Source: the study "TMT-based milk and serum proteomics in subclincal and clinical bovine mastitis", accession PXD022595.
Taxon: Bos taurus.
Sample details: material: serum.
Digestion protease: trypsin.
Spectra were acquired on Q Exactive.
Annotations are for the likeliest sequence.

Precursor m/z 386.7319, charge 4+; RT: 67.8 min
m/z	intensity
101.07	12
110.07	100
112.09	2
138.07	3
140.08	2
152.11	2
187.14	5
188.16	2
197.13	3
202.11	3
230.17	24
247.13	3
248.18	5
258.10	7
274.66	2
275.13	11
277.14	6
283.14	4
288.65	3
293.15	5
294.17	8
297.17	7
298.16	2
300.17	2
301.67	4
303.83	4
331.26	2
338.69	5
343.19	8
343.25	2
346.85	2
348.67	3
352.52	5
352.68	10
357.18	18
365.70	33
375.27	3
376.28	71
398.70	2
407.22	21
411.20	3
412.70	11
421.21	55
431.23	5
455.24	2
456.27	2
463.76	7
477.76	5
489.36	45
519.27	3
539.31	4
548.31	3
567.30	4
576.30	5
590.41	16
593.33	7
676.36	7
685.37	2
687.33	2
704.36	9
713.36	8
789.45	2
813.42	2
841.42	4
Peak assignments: imm Q at 101.07 | imm H at 110.07 | imm R-NH3 at 112.09 | b2(2+) at 138.07 | whole tag at 230.17 | a2 at 247.13 | b2 at 275.13 | int(PGQ) at 283.14 | b5(2+) at 293.15 | int(HR) at 294.17 | b6-NH3(2+) at 348.67 | b9(3+) at 352.52 | b6(2+) at 357.18 | y1 at 376.28 | int(PGQQ) at 411.20 | b7-NH3(2+) at 412.70 | b7(2+) at 421.21 | b3 at 431.23 | b8(2+) at 477.76 | y2 at 489.36 | b9-H2O(2+) at 519.27 | y3 at 590.41 | a6 at 685.37 | b6 at 713.36 | a7 at 813.42 | b7 at 841.42
Ranking:
- HHRPGQQITLK(tmt)	99%
Mass error: +2.5 ppm
Protein: Complement C3 (C3, Q2UVX4)
Observed mass: 1542.898 Da
Stretches of unproven order: P4-G5